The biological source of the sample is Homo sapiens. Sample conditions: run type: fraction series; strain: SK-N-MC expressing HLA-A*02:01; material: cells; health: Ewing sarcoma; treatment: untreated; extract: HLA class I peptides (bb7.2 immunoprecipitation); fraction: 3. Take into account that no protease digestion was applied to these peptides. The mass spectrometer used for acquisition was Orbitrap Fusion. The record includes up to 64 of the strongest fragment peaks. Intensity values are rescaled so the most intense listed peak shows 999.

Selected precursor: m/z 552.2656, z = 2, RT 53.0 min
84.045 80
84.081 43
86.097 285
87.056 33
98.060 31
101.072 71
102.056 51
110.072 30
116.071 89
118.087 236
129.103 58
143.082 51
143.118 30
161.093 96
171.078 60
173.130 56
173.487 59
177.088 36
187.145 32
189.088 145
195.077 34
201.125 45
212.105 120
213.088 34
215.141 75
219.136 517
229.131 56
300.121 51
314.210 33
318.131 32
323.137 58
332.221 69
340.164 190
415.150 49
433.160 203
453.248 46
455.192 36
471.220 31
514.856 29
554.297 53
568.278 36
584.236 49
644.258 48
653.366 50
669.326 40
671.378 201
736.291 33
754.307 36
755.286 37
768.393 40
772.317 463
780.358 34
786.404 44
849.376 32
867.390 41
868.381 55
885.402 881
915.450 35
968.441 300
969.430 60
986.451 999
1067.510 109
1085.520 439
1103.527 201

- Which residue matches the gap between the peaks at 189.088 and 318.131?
  They sit 129.043 apart, and that matches glutamate (E) (residue mass 129.043).

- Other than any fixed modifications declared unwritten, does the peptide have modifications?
  Negative.

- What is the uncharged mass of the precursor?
  Computed: 1102.517 Da. Method: (m/z − 1.00728) × 2.

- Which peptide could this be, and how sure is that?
  STEDPNQLTV 99%

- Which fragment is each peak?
  immonium E-H2O	84.045
immonium L/I	86.097
immonium N	87.056
immonium Q	101.072
immonium E	102.056
y1	118.087
a2	161.093
b2-H2O	171.078
internal-LT-CO	187.145
b2	189.088
y2-H2O	201.125
internal-PN	212.105
internal-DP	213.088
internal-LT	215.141
y2	219.136
b3-H2O	300.121
y3-H2O	314.210
b3	318.131
y3	332.221
internal-PNQ	340.164
b4-H2O	415.150
b4	433.160
internal-PNQL	453.248
internal-DPNQ	455.192
internal-PNQLT	554.297
b6	644.258
y6-H2O	653.366
y6	671.378
b7-H2O	754.307
b7-NH3	755.286
y7-H2O	768.393
b7	772.317
y7	786.404
b8-H2O	867.390
b8-NH3	868.381
b8	885.402
y8	915.450
b9-H2O	968.441
b9-NH3	969.430
b9	986.451
prec	1103.527

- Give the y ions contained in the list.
  y1, y2, y3, y6, y7 and y8.

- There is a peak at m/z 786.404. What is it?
  Identity of m/z 786.404: y7 - the last 7 residues (DPNQLTV), charge 1+.